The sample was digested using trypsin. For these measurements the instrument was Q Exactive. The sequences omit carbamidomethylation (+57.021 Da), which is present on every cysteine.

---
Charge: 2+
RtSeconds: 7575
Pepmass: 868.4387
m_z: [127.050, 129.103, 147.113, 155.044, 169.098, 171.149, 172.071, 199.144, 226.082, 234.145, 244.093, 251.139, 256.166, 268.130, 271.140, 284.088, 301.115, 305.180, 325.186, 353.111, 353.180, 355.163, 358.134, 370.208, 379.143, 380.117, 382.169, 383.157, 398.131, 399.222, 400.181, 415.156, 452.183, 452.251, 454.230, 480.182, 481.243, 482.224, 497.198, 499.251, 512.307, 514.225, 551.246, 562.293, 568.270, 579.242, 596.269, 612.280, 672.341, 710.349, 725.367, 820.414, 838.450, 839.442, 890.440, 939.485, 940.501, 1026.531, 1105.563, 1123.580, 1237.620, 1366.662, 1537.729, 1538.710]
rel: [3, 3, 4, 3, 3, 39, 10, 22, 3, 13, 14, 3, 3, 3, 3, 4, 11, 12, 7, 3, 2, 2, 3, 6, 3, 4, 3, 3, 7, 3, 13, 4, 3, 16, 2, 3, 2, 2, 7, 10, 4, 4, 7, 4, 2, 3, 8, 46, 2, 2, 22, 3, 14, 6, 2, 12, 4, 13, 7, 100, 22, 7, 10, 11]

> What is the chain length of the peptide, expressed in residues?
Length: 16 residues.

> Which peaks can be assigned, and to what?
147.113 = y1+ +K; 234.145 = y2+ +S; 305.180 = y3+ +A; 452.251 = y4+ +F; 612.280 = y5+ +C; 725.367 = y6+ +I; 838.450 = y7+ +L; 939.485 = y8+ +T; 1026.531 = y9+ +S; 1123.580 = y10+ +P; 562.293 = y10++; 1237.620 = y11+ +N; 1366.662 = y12+ +E; 1537.729 = y14+ +GN; 199.144 = b2+ +VV; 256.166 = b3+ +G; 370.208 = b4+ +N; 499.251 = b5+ +E; 710.349 = b7+ +NP; 129.103 = y1-H2O+; 1105.563 = y10-H2O+; 353.180 = b4-NH3+; 481.243 = b5-H2O+; 482.224 = b5-NH3+; 596.269 = b6-NH3+; 171.149 = a2+; 172.071 = internal-GN; 226.082 = internal-NE-H2O; 244.093 = internal-NE; 271.140 = internal-VGN; 301.115 = internal-GNE; 358.134 = internal-NEN; 379.143 = internal-CFA; 399.222 = internal-PSTL; 400.181 = internal-VGNE; 415.156 = internal-GNEN; 512.307 = internal-PSTLI; 672.341 = internal-PSTLIC

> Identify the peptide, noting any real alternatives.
{"VVGNENPSTLICFASK": 0.99}

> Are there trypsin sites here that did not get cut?
None.

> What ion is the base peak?
m/z 1123.580 is y10+: the last 10 residues (PSTLICFASK), charge 1+.

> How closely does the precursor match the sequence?
The theoretical value, m/z 868.4378, yields a relative error of +1.0 ppm.

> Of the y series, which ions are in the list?
y1, y2, y3, y4, y5, y6, y7, y8, y9, y10, y11, y12 and y14.